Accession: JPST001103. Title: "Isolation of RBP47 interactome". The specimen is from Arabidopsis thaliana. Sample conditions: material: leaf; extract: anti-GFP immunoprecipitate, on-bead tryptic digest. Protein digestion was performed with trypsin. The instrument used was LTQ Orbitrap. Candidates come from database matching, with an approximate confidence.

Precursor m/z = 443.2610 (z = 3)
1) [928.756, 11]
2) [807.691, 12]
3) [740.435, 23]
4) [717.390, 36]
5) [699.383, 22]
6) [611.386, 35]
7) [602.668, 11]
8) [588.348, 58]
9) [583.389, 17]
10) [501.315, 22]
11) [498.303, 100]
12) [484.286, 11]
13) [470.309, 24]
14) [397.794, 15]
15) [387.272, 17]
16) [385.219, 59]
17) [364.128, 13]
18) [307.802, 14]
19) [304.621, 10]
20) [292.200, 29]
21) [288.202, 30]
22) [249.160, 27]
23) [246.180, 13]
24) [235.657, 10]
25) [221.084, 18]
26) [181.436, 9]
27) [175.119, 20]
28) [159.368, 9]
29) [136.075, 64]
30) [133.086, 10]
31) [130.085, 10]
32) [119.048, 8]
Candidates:
* LRDLIESNVLR, 0.99
Mods: none; Share of listed intensity explained: 62%; Backbone bonds with an ion: 8 of 10; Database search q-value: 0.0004; Observed mass: 1326.761 Da; Residues whose order the peaks leave open: L1-D3
Fragment assignments:
175.119 y1
288.202 y2
387.272 y3
501.315 y4
588.348 y5
717.390 y6
385.219 b3
498.303 b4
611.386 b5
740.435 b6
484.286 y4-NH3
699.383 y6-H2O
470.309 a4
583.389 a5